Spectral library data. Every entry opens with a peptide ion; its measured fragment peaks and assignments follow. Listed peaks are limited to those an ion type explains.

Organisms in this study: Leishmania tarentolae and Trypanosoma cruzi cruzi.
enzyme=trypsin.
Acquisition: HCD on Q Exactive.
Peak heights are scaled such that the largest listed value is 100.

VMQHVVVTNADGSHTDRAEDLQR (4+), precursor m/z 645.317
peak 692.833 100 = y12++
peak 694.371 99 = b6
peak 595.302 91 = b5
peak 750.345 77 = y13++
peak 416.262 71 = y3
peak 785.864 58 = y14++
peak 496.233 52 = b4
peak 793.440 48 = b7
peak 203.121 46 = a2
peak 842.886 46 = y15++
peak 893.411 44 = y16++
peak 620.804 27 = y10++
peak 237.135 26 = int(HV)
peak 462.224 26 = y12+++
peak 942.945 24 = y17++
peak 199.144 24 = int(VV)
peak 992.478 24 = y18++
peak 209.140 22 = int(HV-CO)
peak 567.307 21 = a5
peak 216.098 21 = int(TN)
peak 468.239 20 = a4
peak 552.276 19 = y9++
peak 876.482 19 = b8-H2O
peak 884.897 19 = y16-NH3++
peak 231.116 18 = b2
peak 641.064 15 = prec-NH3++++
peak 641.311 15 = prec-NH3++++ isotope
peak 397.165 12 = int(MQH)
peak 365.193 12 = int(QHV)
peak 531.289 11 = y4
peak 834.379 11 = y15-NH3++
peak 444.237 10 = y7++
peak 741.832 10 = y13-NH3++
peak 500.567 10 = y13+++
peak 359.175 10 = b3
peak 524.243 10 = y14+++
peak 664.316 10 = y11++
peak 266.125 10 = int(QH)
peak 887.475 10 = y7
peak 347.690 9 = b6++
peak 414.205 9 = y10+++
peak 336.203 9 = int(HVV)
peak 595.941 9 = y16+++
peak 666.379 8 = a6
peak 1008.528 8 = b9
peak 934.438 8 = y17-NH3++
peak 464.262 7 = int(QHVV)
peak 201.124 7 = int(VT)
peak 438.740 7 = b8-H2O++
Conf.: 0.99

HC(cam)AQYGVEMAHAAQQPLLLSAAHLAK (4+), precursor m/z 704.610
peak 841.862 100 = b15++
peak 697.400 87 = y7
peak 810.483 87 = y8
peak 923.568 70 = y9
peak 777.833 41 = b14++
peak 713.804 28 = b13++
peak 298.097 22 = b2
peak 717.276 21 = b6
peak 946.930 21 = b17++
peak 593.340 20 = y6-NH3
peak 610.366 19 = y6
peak 1133.705 17 = y11
peak 211.144 17 = int(PL)
peak 468.294 16 = y4
peak 539.330 15 = y5
peak 497.193 15 = b4
peak 816.346 14 = b7
peak 678.287 13 = b12++
peak 1147.467 11 = b10
peak 1036.649 9 = y10
peak 660.256 8 = b5
peak 642.766 8 = b11++
peak 945.392 8 = b8
peak 367.174 8 = int(SAAH)
peak 561.578 8 = b15+++
peak 331.234 8 = y3
peak 324.228 7 = int(PLL)
peak 408.678 7 = b7++
peak 833.353 7 = b15-NH3++
peak 359.143 7 = b6++
peak 218.150 6 = y2
peak 519.225 6 = b14+++ isotope
peak 251.150 6 = int(HL)
peak 322.186 5 = int(AHL)
peak 1003.471 5 = b18++
peak 567.356 5 = y11++
peak 405.746 5 = y8++
peak 393.223 5 = int(AAHL)
peak 280.141 5 = int(AHA)
peak 792.478 5 = y8-H2O
peak 369.133 5 = b3
peak 518.891 5 = b14+++
peak 938.411 5 = b17-NH3++
peak 257.125 5 = int(QQ)
peak 905.550 4 = y9-H2O
Conf.: 0.99

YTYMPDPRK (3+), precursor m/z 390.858
peak 136.076 100 = imm. Y
peak 400.266 52 = y3
peak 237.123 31 = a2
peak 84.081 16 = imm. K-NH3
peak 265.118 15 = b2
peak 267.116 13 = int(YM-CO)
peak 129.102 10 = y1-H2O
peak 104.053 10 = imm. M
peak 612.347 9 = y5
peak 200.637 6 = y3++
peak 247.107 6 = b2-H2O
peak 410.170 5 = b3-H2O
peak 213.087 4 = int(PD)
peak 254.160 4 = int(PR)
peak 743.384 3 = y6
peak 306.677 3 = y5++
peak 130.086 2 = y1-NH3
peak 295.111 2 = int(YM)
peak 147.113 2 = y1
peak 428.180 2 = b3
peak 303.214 1 = y2
peak 383.240 1 = y3-NH3
peak 344.127 1 = int(MPD)
peak 185.091 1 = int(PD-CO)
peak 382.255 1 = y3-H2O
peak 112.087 1 = imm. R-NH3
Conf.: 0.99

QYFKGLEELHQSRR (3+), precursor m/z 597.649
peak 591.976 100 = prec-NH3+++
peak 136.076 91 = imm. Y
peak 612.826 81 = y10++
peak 750.408 61 = y12++
peak 591.645 53 = prec-H2O+++
peak 175.119 44 = y1
peak 264.134 44 = a2
peak 676.872 36 = y11++
peak 274.119 27 = b2-H2O
peak 398.731 18 = y6++
peak 604.315 11 = y10-NH3++
peak 292.127 11 = b2
peak 529.279 8 = y4-NH3
peak 421.182 8 = b3-H2O
Conf.: 0.99

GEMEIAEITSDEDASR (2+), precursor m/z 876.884
peak 1193.530 100 = y11
peak 880.359 71 = y8
peak 993.439 58 = y9
peak 261.091 44 = int(EM)
peak 1122.496 38 = y10
peak 447.155 34 = b4
peak 1306.630 33 = y12
peak 318.112 30 = b3
peak 333.189 29 = y3
peak 175.119 20 = y1
peak 1175.523 16 = y11-H2O
peak 374.173 16 = int(MEI)
peak 760.316 16 = b7
peak 779.316 13 = y7
peak 692.292 12 = y6
peak 187.071 12 = b2
Conf.: 0.99